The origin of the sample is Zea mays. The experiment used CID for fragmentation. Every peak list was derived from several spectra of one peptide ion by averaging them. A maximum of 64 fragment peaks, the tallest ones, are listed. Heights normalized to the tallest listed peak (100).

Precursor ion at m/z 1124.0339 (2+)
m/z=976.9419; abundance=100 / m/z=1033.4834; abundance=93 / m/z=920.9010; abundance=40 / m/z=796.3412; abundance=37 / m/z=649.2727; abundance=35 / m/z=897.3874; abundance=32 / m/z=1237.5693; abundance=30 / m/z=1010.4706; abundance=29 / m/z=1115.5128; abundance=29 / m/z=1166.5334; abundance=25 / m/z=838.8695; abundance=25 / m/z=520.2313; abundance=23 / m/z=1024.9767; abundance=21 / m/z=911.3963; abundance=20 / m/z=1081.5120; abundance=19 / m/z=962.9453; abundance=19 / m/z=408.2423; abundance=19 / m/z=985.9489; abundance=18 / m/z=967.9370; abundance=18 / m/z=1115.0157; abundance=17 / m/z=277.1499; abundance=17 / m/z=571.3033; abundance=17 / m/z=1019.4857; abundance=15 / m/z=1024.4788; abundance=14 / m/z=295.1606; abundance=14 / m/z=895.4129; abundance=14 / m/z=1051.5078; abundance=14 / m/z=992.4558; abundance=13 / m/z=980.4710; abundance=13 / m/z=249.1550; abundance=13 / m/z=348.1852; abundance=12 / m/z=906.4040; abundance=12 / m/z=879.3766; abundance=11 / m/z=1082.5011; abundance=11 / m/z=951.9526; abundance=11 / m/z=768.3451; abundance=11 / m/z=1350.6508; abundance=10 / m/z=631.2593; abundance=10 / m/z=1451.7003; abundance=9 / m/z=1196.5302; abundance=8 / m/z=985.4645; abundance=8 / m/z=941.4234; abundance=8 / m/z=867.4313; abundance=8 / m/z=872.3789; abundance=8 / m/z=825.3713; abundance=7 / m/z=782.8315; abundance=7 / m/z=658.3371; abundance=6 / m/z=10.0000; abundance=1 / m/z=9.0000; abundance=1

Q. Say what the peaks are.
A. y2 = 295.1606 | y3 = 408.2423 | y4 = 571.3033 | y5 = 658.3371 | y8 = 980.4710 | y9 = 1051.5078 | y10 = 1166.5334 | y11 = 1237.5693 | y12 = 1350.6508 | y13 = 1451.7003 | y18²⁺ = 985.9489 | b2 = 277.1499 | b3 = 348.1852 | b5 = 520.2313 | b6 = 649.2727 | b7 = 796.3412 | b8 = 897.3874 | b9 = 1010.4706 | b10 = 1081.5120 | b11 = 1196.5302 | b16²⁺ = 838.8695 | b18²⁺ = 976.9419 | b19²⁺ = 1033.4834 | y17-H2O²⁺ = 941.4234 | b6-H2O = 631.2593 | b8-H2O = 879.3766 | b9-H2O = 992.4558 | b17-H2O²⁺ = 911.3963 | b18-H2O²⁺ = 967.9370 | b19-H2O²⁺ = 1024.4788 | b19-NH3²⁺ = 1024.9767 | a2 = 249.1550 | a7 = 768.3451 | p-H2O²⁺ = 1115.0157 | p-NH3²⁺ = 1115.5128 | b10 M+1 = 1082.5011

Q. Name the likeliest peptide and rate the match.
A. YLAGDEFTLADANHASYLLY
Conf.: 0.99
Alternatives: nothing close